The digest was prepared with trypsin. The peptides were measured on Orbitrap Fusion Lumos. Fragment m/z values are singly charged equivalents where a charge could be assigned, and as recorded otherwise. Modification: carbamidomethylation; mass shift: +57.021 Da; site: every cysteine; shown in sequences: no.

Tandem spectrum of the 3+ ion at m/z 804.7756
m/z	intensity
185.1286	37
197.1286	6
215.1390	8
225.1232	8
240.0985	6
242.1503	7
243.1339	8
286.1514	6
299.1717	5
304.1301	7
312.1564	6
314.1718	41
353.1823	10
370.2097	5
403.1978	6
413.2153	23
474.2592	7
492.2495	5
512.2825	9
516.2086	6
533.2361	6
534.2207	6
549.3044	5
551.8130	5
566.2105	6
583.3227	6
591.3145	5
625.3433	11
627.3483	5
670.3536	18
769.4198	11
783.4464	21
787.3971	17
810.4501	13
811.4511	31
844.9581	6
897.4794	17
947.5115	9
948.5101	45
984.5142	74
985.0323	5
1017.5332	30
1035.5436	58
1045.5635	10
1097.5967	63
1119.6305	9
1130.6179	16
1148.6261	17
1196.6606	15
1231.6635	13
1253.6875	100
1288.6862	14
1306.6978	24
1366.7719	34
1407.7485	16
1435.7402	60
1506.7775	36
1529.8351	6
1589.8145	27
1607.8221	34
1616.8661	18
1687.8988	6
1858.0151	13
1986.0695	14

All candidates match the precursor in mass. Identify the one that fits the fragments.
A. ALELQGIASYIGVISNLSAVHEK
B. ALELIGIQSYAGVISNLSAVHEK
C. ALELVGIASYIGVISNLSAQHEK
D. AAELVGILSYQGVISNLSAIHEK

Answer: A (ALELQGIASYIGVISNLSAVHEK). A count of matched b and y ions gives 19 for A, 15 for B, 4 for C and 2 for D.

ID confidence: 99%
Labelled peaks:
  185.1286 b2
  215.1390 internal LE-CO
  225.1232 internal LE-H2O
  242.1503 internal LQ
  243.1339 internal LE
  299.1717 internal LQG
  314.1718 b3
  370.2097 internal QGIA
  413.2153 y3
  512.2825 y4
  549.3044 y10^2
  583.3227 y5
  627.3483 y12^2
  670.3536 y6
  897.4794 y8
  984.5142 y9
  985.0323 y19-NH3^2
  1097.5967 y10
  1196.6606 y11
  1253.6875 y12
  1366.7719 y13
  1529.8351 y14
  1616.8661 y15
  1687.8988 y16
  1858.0151 y18
  1986.0695 y19